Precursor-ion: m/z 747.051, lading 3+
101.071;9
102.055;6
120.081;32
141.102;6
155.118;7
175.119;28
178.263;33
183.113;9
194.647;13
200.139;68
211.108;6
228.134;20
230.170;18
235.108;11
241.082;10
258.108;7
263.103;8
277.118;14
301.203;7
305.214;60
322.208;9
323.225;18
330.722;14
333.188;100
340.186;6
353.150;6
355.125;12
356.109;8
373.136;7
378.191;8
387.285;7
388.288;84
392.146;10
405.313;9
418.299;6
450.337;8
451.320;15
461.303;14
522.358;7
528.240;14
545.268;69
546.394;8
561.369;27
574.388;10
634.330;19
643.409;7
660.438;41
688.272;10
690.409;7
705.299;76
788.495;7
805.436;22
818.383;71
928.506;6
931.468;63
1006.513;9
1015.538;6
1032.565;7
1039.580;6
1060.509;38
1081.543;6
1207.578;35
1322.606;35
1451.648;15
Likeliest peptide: NLK[TMTpro]QEDFELLC[Carbamidomethyl]PDGTR
Assignment confidence: near certain, 99%
Runners-up: n/a
Formula: C90[13C]7H156N24[15N]2O32S
Calculated mass: 2238.1275 Da
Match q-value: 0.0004
Precursor neutral mass: 2238.131 Da
Annotation:
y(1): 175.12
y(3): 333.19
y(5): 545.27
y(6): 705.30
y(6)^2: 353.15
y(7): 818.38
y(8): 931.47
y(9): 1060.51
y(10): 1207.58
y(11): 1322.61
y(12): 1451.65
y(14)^2: 1006.51
b(2): 228.13
b(3): 660.44
b(3)^2: 330.72
b(4): 788.50
b(6): 1032.57
y(5)-NH3: 528.24
y(6)-NH3: 688.27
b(2)-NH3: 211.11
b(3)-NH3: 643.41
b(3)-NH3^2: 322.21
b(6)-NH3: 1015.54
a(2): 200.14
int DF-CO: 235.11
int QE: 258.11
int DF: 263.10
int FE: 277.12
int QED-H2O: 355.13
int QED: 373.14
int EDF: 392.15
int LK[TMTpro]: 546.39
int K[TMTpro]Q: 561.37
int K[TMTpro]QE: 690.41
int K[TMTpro]QED: 805.44
imm. Q: 101.07
imm. E: 102.06
imm. F: 120.08
whole tag: 305.21

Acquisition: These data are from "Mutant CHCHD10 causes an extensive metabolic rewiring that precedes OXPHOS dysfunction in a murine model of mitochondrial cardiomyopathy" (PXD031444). Taxonomy: Mus musculus. Sample conditions: material: heart. Proteins were proteolysed with trypsin. Mass spectrometer Orbitrap Fusion Lumos, fragmentation HCD.